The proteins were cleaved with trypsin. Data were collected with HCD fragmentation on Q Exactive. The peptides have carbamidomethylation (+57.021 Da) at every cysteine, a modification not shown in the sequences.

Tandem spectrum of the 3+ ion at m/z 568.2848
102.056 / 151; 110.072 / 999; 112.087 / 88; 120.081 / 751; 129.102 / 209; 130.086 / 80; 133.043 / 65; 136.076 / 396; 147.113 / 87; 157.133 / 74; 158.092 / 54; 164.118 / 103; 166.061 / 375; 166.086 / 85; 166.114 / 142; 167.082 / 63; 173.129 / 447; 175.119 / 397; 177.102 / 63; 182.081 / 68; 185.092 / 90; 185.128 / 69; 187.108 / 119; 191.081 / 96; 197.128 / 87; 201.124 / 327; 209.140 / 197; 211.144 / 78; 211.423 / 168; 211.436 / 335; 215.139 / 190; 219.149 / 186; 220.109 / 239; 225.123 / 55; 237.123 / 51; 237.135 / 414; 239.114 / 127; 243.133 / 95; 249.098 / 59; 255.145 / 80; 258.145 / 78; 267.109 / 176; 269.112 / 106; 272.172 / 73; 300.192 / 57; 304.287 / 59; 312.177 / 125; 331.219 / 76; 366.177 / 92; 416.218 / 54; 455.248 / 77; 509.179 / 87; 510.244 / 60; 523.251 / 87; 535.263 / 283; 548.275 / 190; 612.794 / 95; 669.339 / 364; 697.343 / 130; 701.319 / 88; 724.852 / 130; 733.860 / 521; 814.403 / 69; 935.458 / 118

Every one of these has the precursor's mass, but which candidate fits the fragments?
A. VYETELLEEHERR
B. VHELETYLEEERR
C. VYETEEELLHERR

B. Matched b and y ions: 3 for A, 10 for B and 3 for C.

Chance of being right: 99%
Matched peaks:
102.056  imm E
110.072  imm H
112.087  imm R-NH3
136.076  imm Y
158.092  y1-NH3
166.114  y2++
175.119  y1
209.140  a2
237.135  b2
331.219  y2
366.177  b3
416.218  y6++
535.263  y12+++
548.275  y8++
612.794  y9++
669.339  y10++
701.319  y5-NH3
724.852  y11-H2O++
733.860  y11++
814.403  y6-NH3